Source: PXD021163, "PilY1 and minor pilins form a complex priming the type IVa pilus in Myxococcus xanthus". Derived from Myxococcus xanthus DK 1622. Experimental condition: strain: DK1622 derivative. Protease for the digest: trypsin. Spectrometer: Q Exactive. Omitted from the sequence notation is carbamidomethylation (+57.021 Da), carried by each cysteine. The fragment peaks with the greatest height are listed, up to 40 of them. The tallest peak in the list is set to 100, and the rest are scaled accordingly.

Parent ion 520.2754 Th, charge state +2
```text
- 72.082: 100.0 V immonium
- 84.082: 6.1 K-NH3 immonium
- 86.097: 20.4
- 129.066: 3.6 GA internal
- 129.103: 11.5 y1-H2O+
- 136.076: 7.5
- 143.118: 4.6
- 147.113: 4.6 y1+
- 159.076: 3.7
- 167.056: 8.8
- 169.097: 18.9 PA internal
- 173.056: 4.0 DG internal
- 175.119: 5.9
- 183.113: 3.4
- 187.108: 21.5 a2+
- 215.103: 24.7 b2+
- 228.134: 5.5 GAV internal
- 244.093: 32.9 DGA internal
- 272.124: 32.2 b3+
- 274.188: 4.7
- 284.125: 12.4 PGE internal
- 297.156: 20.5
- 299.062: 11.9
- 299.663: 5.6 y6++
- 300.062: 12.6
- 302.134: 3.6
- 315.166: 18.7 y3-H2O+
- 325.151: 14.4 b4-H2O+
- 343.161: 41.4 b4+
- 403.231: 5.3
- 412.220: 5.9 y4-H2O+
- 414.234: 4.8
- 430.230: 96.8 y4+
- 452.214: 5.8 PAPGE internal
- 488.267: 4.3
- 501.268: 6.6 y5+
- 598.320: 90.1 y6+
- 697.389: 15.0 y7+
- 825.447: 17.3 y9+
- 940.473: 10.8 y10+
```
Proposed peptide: VDGAVPAPGEK
Confidence: 0.99
Mods: none; Theoretical neutral mass: 1038.5346 Da; Mass error: +1.6 ppm; Intensity explained: 83%; Backbone bonds with an ion: 8 of 10; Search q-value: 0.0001; Protein: Xaa-Pro aminopeptidase (pepP, Q1DAR8); Precursor neutral mass: 1038.536 Da